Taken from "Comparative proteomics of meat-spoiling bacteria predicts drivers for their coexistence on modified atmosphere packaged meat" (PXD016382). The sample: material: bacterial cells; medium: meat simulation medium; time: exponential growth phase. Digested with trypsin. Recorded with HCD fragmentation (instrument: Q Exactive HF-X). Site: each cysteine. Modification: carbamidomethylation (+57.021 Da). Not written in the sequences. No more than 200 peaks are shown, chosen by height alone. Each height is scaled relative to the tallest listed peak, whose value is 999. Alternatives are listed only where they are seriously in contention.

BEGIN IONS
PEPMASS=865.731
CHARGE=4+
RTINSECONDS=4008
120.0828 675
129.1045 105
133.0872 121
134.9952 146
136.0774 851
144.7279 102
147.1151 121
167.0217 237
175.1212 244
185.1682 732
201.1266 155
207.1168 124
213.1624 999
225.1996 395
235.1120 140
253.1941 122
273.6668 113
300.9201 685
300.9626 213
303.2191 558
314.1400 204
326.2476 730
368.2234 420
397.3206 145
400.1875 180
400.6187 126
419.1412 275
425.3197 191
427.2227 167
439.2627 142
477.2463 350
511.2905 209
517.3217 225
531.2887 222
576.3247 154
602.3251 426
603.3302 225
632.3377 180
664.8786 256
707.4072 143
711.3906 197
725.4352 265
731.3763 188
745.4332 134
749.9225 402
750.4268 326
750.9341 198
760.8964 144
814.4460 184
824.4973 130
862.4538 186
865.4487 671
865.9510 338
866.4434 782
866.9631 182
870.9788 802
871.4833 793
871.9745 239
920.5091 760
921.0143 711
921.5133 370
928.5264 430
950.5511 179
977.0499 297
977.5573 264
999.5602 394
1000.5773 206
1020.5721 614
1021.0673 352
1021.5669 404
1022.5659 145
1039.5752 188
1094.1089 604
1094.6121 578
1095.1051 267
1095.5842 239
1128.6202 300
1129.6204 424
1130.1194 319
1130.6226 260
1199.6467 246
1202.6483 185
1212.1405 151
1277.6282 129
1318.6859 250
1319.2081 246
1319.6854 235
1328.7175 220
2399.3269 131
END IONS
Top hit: VILVGDGAVGSAYAFSLVNQGIGNELGIIDVDKR 99%
Modified residues: none | Elemental formula: C154H251N41O49 | Theoretical neutral mass: 3458.8409 Da | Explained intensity: 60% | Bond coverage: 19 of 33 | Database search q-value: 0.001 | Protein: L-lactate dehydrogenase (ldh, A0A2X0QQL6)
Peak identities: F immonium (120.0828) | Y immonium (136.0774) | y1 (175.1212) | a2 (185.1682) | internal SL (201.1266) | internal AY-28 (207.1168) | b2 (213.1624) | internal AY (235.1120) | y2 (303.2191) | b3 (326.2476) | a4 (397.3206) | b4 (425.3197) | y4 (517.3217) | y5 (632.3377) | y12^2+ (664.8786) | b8-18 (707.4072) | b8 (725.4352) | y6 (745.4332) | y14^2+ (749.9225) | y14^2+ M+1 (750.4268) | y14^2+ M+2 (750.9341) | b9 (824.4973) | y16-17^2+ (862.4538) | y16^2+ (870.9788) | y16^2+ M+1 (871.4833) | y17^2+ (920.5091) | y17^2+ M+1 (921.0143) | y17^2+ M+2 (921.5133) | b11-18 (950.5511) | y18^2+ (977.0499) | y18^2+ M+1 (977.5573) | y19^2+ (1020.5721) | y19^2+ M+1 (1021.0673) | y19^2+ M+2 (1021.5669) | b12 (1039.5752) | y20^2+ (1094.1089) | y20^2+ M+1 (1094.6121) | y20^2+ M+2 (1095.1051) | y21^2+ (1129.6204) | y21^2+ M+1 (1130.1194) | y21^2+ M+2 (1130.6226) | b13 (1202.6483) | y25^2+ (1318.6859) | y12 (1328.7175)